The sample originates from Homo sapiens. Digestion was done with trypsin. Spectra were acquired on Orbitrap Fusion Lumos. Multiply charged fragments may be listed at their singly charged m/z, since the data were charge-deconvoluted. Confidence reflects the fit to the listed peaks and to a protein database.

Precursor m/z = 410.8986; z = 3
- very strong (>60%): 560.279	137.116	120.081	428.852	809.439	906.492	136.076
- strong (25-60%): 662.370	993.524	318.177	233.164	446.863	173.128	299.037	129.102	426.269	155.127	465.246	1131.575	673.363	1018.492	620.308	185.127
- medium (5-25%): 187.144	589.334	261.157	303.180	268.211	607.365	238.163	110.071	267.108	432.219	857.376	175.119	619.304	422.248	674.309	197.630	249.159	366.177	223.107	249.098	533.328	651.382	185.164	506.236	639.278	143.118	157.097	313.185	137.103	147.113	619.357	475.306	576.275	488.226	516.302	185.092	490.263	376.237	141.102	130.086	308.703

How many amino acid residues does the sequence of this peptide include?
Residue count: 10.

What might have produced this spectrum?
TK(+8)SPFEQHIK(+8)
Reliability: high, 99%

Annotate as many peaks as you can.
110.071 (immonium H); 120.081 (immonium F); 137.116 (y1-H2O); 155.127 (y1); 238.163 (b2); 268.211 (y2); 422.248 (b4); 516.302 (y4-NH3); 533.328 (y4); 662.370 (y5); 809.439 (y6); 906.492 (y7); 993.524 (y8)

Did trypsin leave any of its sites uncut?
None present.

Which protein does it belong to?
Protein FAM3C (FAM3C, Q92520), residues 192 to 201.

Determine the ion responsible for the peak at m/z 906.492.
At m/z 906.492: y7, corresponding to the last 7 residues (PFEQHIK), charge 1+.